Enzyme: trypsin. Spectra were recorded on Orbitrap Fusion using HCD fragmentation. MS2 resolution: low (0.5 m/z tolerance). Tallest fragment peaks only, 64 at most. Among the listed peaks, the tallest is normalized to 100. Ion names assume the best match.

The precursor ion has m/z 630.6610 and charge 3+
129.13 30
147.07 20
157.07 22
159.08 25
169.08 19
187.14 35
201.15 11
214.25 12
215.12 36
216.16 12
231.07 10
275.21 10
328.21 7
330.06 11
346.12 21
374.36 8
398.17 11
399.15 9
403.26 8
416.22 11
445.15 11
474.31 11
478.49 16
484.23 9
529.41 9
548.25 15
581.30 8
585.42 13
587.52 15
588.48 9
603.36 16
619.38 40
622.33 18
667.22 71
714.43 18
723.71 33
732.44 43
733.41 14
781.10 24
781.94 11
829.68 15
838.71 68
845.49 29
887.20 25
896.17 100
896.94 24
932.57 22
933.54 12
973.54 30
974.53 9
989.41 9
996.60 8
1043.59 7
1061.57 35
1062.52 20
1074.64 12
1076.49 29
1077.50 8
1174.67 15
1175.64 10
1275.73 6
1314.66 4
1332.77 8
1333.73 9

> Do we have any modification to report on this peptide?
None to report.

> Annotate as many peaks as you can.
[(147.07, "y1"), (275.21, "y2"), (403.26, "y3"), (474.31, "y4"), (603.36, "y5"), (732.44, "y6"), (845.49, "y7"), (932.57, "y8"), (1061.57, "y9"), (1174.67, "y10"), (1275.73, "y11"), (1332.77, "y12"), (667.22, "y12 2+"), (723.71, "y13 2+"), (781.10, "y14 2+"), (838.71, "y15 2+"), (896.17, "y16 2+"), (215.12, "b2"), (330.06, "b3"), (445.15, "b4"), (129.13, "y1-H2O"), (585.42, "y5-H2O"), (1043.59, "y9-H2O"), (1314.66, "y12-H2O"), (187.14, "a2"), (714.43, "y6-H2O or y13-H2O 2+"), (733.41, "y6 M+1"), (933.54, "y8 M+1"), (1062.52, "y9 M+1"), (1175.64, "y10 M+1")]

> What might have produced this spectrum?
VDDDLGTIESLEEAKKK (99%)